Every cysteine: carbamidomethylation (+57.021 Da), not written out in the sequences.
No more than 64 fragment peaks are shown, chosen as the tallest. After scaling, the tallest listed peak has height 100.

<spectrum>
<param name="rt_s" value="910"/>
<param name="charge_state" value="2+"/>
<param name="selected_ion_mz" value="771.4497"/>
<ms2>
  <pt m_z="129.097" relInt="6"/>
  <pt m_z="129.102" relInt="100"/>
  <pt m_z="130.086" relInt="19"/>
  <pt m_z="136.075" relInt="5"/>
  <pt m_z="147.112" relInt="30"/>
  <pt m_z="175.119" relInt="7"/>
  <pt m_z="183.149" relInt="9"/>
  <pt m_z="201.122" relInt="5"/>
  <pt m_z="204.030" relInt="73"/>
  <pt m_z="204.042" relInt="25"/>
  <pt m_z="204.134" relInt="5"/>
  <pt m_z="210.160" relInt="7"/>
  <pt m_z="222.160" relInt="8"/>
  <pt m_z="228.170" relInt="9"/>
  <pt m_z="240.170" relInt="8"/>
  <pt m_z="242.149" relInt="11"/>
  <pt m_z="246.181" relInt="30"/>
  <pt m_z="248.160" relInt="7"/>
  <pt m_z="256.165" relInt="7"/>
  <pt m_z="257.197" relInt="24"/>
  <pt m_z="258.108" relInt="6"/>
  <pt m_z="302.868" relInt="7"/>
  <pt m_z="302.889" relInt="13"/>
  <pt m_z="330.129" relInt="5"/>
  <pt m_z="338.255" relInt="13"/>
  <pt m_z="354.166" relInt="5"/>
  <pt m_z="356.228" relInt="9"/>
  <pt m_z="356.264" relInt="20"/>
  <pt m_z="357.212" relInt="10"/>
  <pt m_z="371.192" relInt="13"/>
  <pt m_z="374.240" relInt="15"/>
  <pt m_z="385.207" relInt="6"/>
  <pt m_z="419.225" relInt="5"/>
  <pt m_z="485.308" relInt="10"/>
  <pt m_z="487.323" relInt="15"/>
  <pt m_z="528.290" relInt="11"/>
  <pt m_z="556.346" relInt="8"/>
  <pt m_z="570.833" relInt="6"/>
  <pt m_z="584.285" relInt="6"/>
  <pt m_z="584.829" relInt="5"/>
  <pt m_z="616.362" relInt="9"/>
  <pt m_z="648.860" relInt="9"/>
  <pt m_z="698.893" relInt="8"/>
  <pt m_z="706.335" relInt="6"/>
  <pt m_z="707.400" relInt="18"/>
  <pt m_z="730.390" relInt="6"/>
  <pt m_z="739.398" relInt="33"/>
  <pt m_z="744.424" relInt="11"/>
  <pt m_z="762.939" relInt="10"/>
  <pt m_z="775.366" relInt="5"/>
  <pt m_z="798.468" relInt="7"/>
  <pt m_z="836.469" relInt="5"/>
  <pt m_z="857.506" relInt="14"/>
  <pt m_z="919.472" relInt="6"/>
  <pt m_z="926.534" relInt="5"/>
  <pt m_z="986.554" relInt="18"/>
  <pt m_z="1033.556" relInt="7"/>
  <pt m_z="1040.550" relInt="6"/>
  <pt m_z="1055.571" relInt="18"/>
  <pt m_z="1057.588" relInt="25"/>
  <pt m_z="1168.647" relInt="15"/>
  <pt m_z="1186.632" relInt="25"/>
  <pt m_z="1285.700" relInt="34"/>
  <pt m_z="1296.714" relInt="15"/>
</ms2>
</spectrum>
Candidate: KKVEAQ[Deamidated]LQELQVK
Posterior probability: 0.99
Chemical formula: C68H120N18O22
Error: +1.5 ppm
Intensity explained: 68%
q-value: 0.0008
Organism: Mus musculus
Precursor neutral mass: 1540.885 Da
Residues whose order the peaks leave open: none
Peak labels: 129.102 = y1-H2O, 130.086 = y1-NH3, 147.112 = y1, 228.170 = y2-H2O, 240.170 = b2-NH3, 242.149 = internal-LQ, 246.181 = y2, 257.197 = b2, 258.108 = internal-QE, 330.129 = internal-EAQ[Deamidated], 338.255 = b3-H2O, 356.228 = y3-H2O, 356.264 = b3, 357.212 = y3-NH3, 371.192 = internal-Q[Deamidated]LQ, 374.240 = y3, 485.308 = b4, 487.323 = y4, 528.290 = b9++, 556.346 = b5, 584.829 = b10++, 616.362 = y5, 648.860 = b11++, 698.893 = y12-NH3++, 707.400 = y12++, 744.424 = y6, 762.939 = precursor-NH3++, 798.468 = b7, 857.506 = y7, 926.534 = b8, 986.554 = y8, 1055.571 = b9, 1057.588 = y9, 1168.647 = b10, 1186.632 = y10, 1285.700 = y11, 1296.714 = b11

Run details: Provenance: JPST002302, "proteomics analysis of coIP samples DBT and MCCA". Source organism: Mus musculus. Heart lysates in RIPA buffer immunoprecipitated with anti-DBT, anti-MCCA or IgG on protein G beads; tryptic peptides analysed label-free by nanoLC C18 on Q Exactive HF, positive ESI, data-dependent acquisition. Cleaved with trypsin. Peptide fragmentation: HCD.